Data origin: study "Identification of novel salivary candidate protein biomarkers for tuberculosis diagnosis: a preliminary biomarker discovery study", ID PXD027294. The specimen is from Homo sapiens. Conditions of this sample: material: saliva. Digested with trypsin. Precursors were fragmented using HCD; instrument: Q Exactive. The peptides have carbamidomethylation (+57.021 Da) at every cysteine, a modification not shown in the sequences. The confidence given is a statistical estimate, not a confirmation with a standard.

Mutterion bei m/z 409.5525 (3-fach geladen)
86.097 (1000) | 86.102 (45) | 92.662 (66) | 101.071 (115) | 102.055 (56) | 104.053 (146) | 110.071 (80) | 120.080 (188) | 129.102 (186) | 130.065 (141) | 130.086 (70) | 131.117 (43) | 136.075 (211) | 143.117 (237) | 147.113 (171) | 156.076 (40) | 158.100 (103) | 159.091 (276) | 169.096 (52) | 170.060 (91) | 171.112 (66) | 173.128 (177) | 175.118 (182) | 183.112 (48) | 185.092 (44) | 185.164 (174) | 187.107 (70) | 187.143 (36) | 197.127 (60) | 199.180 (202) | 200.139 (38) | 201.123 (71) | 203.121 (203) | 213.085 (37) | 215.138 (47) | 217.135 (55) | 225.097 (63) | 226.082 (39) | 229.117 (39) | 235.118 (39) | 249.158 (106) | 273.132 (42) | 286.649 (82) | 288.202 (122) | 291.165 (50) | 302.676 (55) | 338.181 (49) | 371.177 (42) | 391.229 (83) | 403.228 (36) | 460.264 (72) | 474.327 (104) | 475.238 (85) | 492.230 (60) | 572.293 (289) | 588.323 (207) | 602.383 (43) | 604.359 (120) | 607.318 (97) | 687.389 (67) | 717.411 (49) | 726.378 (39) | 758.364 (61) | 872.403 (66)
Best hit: LIQNWPHYR, 99%
Formula: C58H83N17O13
Explained intensity: 40%
Bonds covered: 6 of 8
Species: Homo sapiens
Measured neutral mass: 1225.636 Da
Peak labels: 86.10 -> imm(L/I) | 572.29 -> y4 | 159.09 -> imm(W) | 136.08 -> imm(Y) | 199.18 -> a2 | 175.12 -> y1 | 101.07 -> imm(Q) | 475.24 -> y3 | 286.65 -> y4++ | 110.07 -> imm(H) | 872.40 -> y6 | 758.36 -> y5 | 492.23 -> y7-NH3++ | 338.18 -> y2 | 371.18 -> y5-NH3++